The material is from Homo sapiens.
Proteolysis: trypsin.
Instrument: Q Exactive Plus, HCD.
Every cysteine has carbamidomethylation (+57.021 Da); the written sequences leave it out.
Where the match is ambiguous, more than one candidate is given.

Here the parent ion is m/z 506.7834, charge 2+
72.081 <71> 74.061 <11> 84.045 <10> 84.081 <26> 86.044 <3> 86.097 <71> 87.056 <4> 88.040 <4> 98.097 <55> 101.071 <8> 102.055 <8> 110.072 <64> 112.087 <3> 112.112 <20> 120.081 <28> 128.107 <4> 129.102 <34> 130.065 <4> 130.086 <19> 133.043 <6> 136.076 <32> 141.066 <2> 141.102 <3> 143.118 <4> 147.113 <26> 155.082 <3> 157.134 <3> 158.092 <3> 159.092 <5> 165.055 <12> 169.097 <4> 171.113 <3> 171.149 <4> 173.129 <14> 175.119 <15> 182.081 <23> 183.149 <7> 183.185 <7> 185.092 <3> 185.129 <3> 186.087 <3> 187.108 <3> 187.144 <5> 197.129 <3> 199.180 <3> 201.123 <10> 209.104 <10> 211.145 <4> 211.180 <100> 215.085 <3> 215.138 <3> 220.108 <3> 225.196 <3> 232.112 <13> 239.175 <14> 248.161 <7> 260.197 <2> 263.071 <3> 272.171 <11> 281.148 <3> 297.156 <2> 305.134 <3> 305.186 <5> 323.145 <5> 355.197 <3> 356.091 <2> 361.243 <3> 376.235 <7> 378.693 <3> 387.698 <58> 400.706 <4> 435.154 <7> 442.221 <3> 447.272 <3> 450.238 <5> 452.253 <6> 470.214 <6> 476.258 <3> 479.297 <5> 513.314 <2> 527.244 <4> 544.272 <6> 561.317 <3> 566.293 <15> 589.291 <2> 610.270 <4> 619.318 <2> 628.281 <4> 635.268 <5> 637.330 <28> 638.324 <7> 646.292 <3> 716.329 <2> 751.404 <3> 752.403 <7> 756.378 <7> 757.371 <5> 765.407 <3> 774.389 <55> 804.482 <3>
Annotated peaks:
147.113 y1
248.161 y2
305.186 y3
452.253 y4
566.293 y5
637.330 y6
774.389 y7
387.698 y7 2+
239.175 b2
376.235 b3
447.272 b4
561.317 b5
765.407 b7
129.102 y1-H2O
130.086 y1-NH3
619.318 y6-H2O
756.378 y7-H2O
378.693 y7-H2O 2+
112.112 a1
211.180 a2
158.092 internal AN-CO
186.087 internal AN
209.104 internal HA
323.145 internal HAN
470.214 internal HANF
72.081 imm V
74.061 imm T
84.081 imm K-NH3
86.097 imm L/I
87.056 imm N
110.072 imm H
120.081 imm F
Rank 1: [+26.0157]-LVHANFGTK [favoured]
Neutral mass: 1011.552 Da